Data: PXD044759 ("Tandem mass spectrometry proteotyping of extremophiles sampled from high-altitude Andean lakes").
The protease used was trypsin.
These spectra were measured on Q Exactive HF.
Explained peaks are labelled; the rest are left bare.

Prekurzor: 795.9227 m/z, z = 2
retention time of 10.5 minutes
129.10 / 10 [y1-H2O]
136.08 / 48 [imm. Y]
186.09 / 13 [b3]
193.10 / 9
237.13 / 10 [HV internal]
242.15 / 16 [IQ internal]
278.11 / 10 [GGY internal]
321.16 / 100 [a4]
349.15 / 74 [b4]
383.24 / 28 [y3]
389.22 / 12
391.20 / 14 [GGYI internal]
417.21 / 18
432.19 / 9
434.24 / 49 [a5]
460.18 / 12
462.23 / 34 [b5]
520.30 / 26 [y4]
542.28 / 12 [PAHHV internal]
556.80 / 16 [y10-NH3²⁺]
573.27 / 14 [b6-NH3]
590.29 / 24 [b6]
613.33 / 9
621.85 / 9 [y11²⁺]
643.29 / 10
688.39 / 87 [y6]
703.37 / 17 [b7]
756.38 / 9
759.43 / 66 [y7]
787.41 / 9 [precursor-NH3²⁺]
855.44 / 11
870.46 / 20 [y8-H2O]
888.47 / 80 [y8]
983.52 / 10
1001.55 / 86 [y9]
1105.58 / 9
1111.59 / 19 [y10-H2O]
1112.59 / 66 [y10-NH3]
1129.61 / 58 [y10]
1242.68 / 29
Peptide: AGGYIQIEAPAHHVK, very high
Formula: C72H111N21O20
Theoretical neutral mass: 1589.8314 Da
Mass error: -0.4 ppm
Neutral mass: 1589.831 Da